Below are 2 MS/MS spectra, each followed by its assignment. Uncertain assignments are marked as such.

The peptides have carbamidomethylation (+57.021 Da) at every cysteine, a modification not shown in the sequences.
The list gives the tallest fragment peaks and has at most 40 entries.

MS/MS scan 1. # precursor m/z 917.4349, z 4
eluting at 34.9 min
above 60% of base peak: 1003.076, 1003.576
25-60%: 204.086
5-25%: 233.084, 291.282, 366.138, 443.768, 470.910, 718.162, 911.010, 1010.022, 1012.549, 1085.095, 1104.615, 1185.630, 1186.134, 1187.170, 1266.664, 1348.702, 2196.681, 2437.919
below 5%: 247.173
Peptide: no confident match

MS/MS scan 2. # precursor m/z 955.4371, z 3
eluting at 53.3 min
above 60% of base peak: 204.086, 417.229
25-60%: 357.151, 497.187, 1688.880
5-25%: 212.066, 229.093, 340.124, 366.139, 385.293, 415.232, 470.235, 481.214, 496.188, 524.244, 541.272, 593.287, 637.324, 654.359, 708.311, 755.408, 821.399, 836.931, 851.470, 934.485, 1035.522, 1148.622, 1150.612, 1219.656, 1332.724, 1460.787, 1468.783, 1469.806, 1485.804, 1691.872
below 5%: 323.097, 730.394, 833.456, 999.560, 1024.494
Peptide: NNQLALTLIDTN(HexNAc2Hex6)R 90%
Modified residues: an N-glycan of composition HexNAc2Hex6 on N12
Elemental formula: C114H194N22O62
Share of listed intensity explained: 44%
Bond coverage: 6 of 12
Protein's organism: Homo sapiens
Annotation: 204.09 ox HexNAc | 1688.88 Y1 | 357.15 b(3) | 366.14 ox HexHexNAc | 1485.80 Y0 | 470.24 b(4) | 541.27 b(5) | 229.09 b(2) | 524.24 b(5)-NH3 | 637.32 b(6)-NH3 | 212.07 b(2)-NH3 | 755.41 b(7) | 654.36 b(6) | 340.12 b(3)-NH3

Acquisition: Source organism: Homo sapiens. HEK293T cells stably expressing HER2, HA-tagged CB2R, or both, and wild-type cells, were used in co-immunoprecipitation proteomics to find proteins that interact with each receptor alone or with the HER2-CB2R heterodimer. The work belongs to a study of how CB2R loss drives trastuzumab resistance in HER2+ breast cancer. For digestion, trypsin was used. Spectra from Q Exactive, fragmentation method HCD.